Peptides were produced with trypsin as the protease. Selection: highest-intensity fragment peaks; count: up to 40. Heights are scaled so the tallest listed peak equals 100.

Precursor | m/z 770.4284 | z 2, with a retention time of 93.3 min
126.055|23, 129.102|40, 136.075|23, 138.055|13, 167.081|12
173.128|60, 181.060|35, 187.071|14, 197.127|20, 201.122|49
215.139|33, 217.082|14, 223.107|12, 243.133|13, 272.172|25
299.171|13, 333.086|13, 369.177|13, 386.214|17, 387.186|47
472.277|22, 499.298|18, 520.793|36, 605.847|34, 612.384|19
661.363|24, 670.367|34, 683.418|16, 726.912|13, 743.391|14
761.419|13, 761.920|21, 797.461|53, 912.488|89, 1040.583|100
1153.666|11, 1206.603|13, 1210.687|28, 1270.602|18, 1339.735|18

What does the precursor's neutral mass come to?
From (m/z − 1.00728) × 2 we get 1538.842 Da.

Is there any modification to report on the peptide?
No, none to report.

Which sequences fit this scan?
SLEGIKDNAILNPR, high

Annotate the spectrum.
1040.583,y9+
912.488,y8+
173.128,a2+
797.461,y7+
201.122,b2+
387.186,b4+
520.793,y9++
605.847,y11++
670.367,y12++
215.139,int(LE-CO)
1210.687,y11+
272.172,y2+
661.363,y12-H2O++
761.920,parent-NH3++
612.384,y5+
1339.735,y12+
499.298,y4+
386.214,y3+
683.418,y6+
743.391,b7+
187.071,int(EG)
299.171,int(NAI)
761.419,parent-H2O++
369.177,b4-H2O+
726.912,y13++
243.133,int(LE)
1153.666,y10+

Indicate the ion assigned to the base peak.
The peak at m/z 1040.583 is the ion y9+, which here means the last 9 residues (KDNAILNPR), charge 1+.

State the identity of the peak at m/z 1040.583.
mz=1040.583; ion=y9+; description=the last 9 residues (KDNAILNPR), charge 1+

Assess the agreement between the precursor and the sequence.
The theoretical value, m/z 770.4281, yields a relative error of +0.4 ppm.